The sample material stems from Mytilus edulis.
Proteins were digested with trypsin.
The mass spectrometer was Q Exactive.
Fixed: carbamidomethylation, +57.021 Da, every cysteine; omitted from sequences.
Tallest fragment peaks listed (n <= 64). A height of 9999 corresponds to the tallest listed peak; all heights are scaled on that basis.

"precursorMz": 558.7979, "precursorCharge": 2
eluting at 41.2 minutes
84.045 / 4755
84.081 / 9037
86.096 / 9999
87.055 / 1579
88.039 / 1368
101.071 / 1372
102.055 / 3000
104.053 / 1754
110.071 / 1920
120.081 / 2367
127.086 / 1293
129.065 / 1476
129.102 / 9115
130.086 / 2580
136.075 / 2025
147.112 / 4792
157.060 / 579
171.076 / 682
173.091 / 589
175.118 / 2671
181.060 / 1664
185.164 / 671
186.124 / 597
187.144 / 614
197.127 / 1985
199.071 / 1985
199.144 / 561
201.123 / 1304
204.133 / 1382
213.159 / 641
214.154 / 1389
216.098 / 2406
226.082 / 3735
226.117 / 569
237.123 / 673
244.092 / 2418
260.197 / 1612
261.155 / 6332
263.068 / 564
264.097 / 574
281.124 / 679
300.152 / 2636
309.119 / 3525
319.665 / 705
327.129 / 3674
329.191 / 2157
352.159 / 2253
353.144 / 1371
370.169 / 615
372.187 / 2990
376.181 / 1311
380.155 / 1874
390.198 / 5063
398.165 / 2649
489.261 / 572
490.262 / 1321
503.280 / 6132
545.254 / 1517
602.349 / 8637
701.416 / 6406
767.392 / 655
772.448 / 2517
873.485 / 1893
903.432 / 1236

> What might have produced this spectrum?
ENTAVVIEGGK - 99%

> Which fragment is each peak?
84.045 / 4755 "imm. E-H2O"
84.081 / 9037 "imm. K-NH3"
86.096 / 9999 "imm. L/I"
87.055 / 1579 "imm. N"
88.039 / 1368 "n/a"
101.071 / 1372 "n/a"
102.055 / 3000 "a1"
104.053 / 1754 "n/a"
110.071 / 1920 "n/a"
120.081 / 2367 "n/a"
127.086 / 1293 "n/a"
129.065 / 1476 "n/a"
129.102 / 9115 "y1-H2O"
130.086 / 2580 "y1-NH3"
136.075 / 2025 "n/a"
147.112 / 4792 "y1"
157.060 / 579 "n/a"
171.076 / 682 "n/a"
173.091 / 589 "internal TA"
175.118 / 2671 "n/a"
181.060 / 1664 "n/a"
185.164 / 671 "internal VI-CO"
186.124 / 597 "y2-H2O"
187.144 / 614 "n/a"
197.127 / 1985 "n/a"
199.071 / 1985 "n/a"
199.144 / 561 "internal VV"
201.123 / 1304 "n/a"
204.133 / 1382 "y2"
213.159 / 641 "internal VI"
214.154 / 1389 "n/a"
216.098 / 2406 "a2"
226.082 / 3735 "b2-H2O"
226.117 / 569 "n/a"
237.123 / 673 "n/a"
244.092 / 2418 "b2"
260.197 / 1612 "n/a"
261.155 / 6332 "y3"
263.068 / 564 "n/a"
264.097 / 574 "n/a"
281.124 / 679 "n/a"
300.152 / 2636 "internal IEG"
309.119 / 3525 "n/a"
319.665 / 705 "n/a"
327.129 / 3674 "b3-H2O"
329.191 / 2157 "n/a"
352.159 / 2253 "n/a"
353.144 / 1371 "n/a"
370.169 / 615 "n/a"
372.187 / 2990 "y4-H2O"
376.181 / 1311 "n/a"
380.155 / 1874 "n/a"
390.198 / 5063 "y4"
398.165 / 2649 "b4-H2O"
489.261 / 572 "n/a"
490.262 / 1321 "n/a"
503.280 / 6132 "y5"
545.254 / 1517 "n/a"
602.349 / 8637 "y6"
701.416 / 6406 "y7"
767.392 / 655 "n/a"
772.448 / 2517 "y8"
873.485 / 1893 "n/a"
903.432 / 1236 "n/a"

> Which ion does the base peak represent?
mz=86.096; ion=imm. L/I; description=the immonium ion of leucine or isoleucine

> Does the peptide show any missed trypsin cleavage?
It has none.